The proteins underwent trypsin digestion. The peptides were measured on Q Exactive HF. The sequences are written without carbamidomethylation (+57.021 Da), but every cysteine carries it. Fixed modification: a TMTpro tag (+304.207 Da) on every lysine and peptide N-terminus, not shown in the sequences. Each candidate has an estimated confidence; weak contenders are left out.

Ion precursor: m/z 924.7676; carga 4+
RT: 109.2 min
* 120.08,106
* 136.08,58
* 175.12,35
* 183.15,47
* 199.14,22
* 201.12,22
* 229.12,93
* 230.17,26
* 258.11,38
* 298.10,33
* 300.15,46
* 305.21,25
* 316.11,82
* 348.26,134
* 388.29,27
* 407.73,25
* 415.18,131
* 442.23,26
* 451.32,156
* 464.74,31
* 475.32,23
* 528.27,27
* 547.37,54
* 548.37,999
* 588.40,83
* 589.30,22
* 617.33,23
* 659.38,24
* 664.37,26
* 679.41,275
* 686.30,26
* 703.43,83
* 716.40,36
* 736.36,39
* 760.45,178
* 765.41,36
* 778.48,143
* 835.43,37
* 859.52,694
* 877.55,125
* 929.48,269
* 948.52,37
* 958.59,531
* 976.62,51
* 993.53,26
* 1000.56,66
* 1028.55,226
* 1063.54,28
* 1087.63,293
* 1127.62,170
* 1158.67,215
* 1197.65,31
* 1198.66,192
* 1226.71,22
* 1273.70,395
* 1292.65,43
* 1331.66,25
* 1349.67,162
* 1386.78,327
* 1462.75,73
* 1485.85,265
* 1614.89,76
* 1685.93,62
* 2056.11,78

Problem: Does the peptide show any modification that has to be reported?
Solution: No modifications to list.

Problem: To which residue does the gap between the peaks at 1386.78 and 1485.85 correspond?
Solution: The spacing of 99.07 matches valine (V), whose residue mass is 99.07.

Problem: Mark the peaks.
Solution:
  451.32 y1 +K
  548.37 y2 +P
  679.41 y3 +M
  778.48 y4 +V
  877.55 y5 +V
  976.62 y6 +V
  1226.71 y8 +SY
  475.32 b2 +GL
  588.40 b3 +I
  703.43 b4 +D
  760.45 b5 +G
  859.52 b6 +V
  958.59 b7 +V
  1087.63 b8 +E
  1158.67 b9 +A
  1273.70 b10 +D
  1386.78 b11 +L
  1485.85 b12 +V
  1614.89 b13 +E
  1685.93 b14 +A
  2056.11 b17 +LQE
  199.14 VV internal
  201.12 IS internal
  229.12 ID internal
  258.11 QE internal
  298.10 EAD-H2O internal
  300.15 VEA internal
  316.11 EAD internal
  415.18 VEAD internal
  442.23 EALQ internal
  659.38 PISYVV internal
  120.08 imm(F)
  136.08 imm(Y)
  305.21 whole tag

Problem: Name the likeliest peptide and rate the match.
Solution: GLIDGVVEADLVEALQEFGPISYVVVMPK
How sure: 0.99
Alternatives: none

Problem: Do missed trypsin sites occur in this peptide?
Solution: Zero.